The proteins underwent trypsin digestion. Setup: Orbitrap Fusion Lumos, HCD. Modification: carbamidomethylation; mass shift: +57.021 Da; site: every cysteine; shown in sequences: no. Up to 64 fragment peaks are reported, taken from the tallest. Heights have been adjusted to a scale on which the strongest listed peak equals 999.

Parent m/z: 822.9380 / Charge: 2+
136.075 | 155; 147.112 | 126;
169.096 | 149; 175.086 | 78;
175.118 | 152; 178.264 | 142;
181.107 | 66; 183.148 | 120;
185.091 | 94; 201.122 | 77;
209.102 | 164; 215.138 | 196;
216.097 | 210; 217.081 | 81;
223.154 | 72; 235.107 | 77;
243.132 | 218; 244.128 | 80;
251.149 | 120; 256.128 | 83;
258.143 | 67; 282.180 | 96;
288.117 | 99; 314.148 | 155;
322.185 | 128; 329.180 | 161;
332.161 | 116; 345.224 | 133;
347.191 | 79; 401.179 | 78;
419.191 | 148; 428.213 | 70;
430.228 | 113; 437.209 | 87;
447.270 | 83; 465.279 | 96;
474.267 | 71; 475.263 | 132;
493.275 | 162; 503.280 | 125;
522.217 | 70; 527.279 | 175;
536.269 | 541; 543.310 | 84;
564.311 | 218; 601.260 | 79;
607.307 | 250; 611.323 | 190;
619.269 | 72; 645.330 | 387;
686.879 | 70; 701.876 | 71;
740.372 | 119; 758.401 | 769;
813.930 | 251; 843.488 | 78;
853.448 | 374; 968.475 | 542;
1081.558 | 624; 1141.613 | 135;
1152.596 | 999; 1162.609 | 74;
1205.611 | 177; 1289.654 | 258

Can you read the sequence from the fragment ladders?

Neutral mass 1643.861 Da (precursor m/z 822.9380, 2+).

The y ladder begins at 19.018 (water plus a proton) and is read from the C-terminus:
y1 175.118: +156.100 = R
y3 345.224: +170.106 = possibly A + V, or G + L/I
y4 474.267: +129.043 = E
y5 611.323: +137.056 = H
y6 740.372: +129.049 = E
y7 853.448: +113.076 = L/I
y8 968.475: +115.027 = D
y9 1081.558: +113.083 = L/I
y10 1152.596: +71.038 = A
y11 1289.654: +137.058 = H
Step from the final y ion to the whole peptide (MH+): 355.21 = a stretch of undetermined residues

b-ion series, N-terminus onward, starting at 1.007 (a proton):
b2 243.132: +242.125 = possibly E + L/I, or K + N
b4 493.275: +250.143 = possibly H + L/I
b5 564.311: +71.036 = A

Across the two ladders, b 243.132 to the complement of y 1289.654: 113.09 = L/I

Partial sequence: <gap 242.125>LHALDLEHE<gap 170.106>R. L stands for leucine or isoleucine, which have the same mass.

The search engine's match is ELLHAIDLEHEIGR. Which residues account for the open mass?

EL accounts for the 242.125 gap (calc. 242.127).
IG accounts for the 170.106 gap (calc. 170.106).
Whole peptide: calculated 1643.863 Da, measured 1643.861.

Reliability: 99%
Peak identities: 1152.596 (y10) | 1081.558 (y9) | 968.475 (y8) | 645.330 (y11²⁺) | 853.448 (y7) | 1289.654 (y11) | 813.930 (p-H2O²⁺) | 243.132 (b2) | 564.311 (b5) | 215.138 (a2) | 611.323 (y5) | 209.102 (int HA) | 493.275 (b4) | 175.118 (y1) | 345.224 (y3) | 475.263 (b4-H2O) | 322.185 (int LHA) | 251.149 (int LH) | 740.372 (y6) | 465.279 (a4) | 437.209 (int HAID) | 223.154 (int LH-CO) | 474.267 (y4) | 701.876 (y12²⁺) | 181.107 (int HA-CO)